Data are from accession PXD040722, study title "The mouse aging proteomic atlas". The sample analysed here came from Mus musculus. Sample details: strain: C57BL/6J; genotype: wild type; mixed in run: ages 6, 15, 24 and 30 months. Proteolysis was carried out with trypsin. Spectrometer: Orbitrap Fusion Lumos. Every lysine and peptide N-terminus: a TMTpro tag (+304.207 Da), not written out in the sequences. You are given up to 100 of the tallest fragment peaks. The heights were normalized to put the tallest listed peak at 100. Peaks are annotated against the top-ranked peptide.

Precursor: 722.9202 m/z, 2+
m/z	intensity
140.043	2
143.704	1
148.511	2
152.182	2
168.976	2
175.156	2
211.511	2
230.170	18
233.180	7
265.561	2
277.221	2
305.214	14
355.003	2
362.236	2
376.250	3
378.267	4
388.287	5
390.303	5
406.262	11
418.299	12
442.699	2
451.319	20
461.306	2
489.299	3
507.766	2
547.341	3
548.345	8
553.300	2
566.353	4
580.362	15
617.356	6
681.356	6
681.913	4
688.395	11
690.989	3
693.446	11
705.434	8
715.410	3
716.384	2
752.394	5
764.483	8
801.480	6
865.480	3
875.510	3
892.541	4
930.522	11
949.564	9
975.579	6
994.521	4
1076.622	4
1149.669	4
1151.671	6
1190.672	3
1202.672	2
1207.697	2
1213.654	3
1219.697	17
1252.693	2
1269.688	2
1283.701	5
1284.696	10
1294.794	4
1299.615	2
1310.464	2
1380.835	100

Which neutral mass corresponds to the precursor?
1443.826 Da = 2 × (m/z − 1.00728).

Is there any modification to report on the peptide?
Yes, it has oxidation on M2.

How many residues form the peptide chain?
It has 7 residues.

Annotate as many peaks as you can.
whole tag: 305.214
a1: 378.267
b1: 406.262
y1: 451.319
b2-CH4SO: 489.299
b2: 553.300
y2: 580.362
b3-CH4SO: 617.356
b3: 681.356
b4-CH4SO: 688.395
y3: 693.446
b4: 752.394
y4: 764.483
b5-CH4SO: 801.480
b5: 865.480
y5-NH3: 875.510
y5: 892.541
b6-CH4SO: 930.522
y6-CH4SO: 975.579
b6: 994.521

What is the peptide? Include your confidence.
TM[Oxidation]QALEK (99%)

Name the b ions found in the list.
b1, b2, b3, b4, b5 and b6.

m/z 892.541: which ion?
That peak, m/z 892.541, is y5: the last 5 residues (QALEK), charge 1+.

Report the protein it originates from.
Glutamine and serine-rich protein 1 (Qser1, A0A338P6K9), residues 1618 to 1624 (not unique: other genes encoding it, 1).

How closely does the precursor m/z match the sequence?
The m/z calculates to 722.9199, so the error is +0.4 ppm.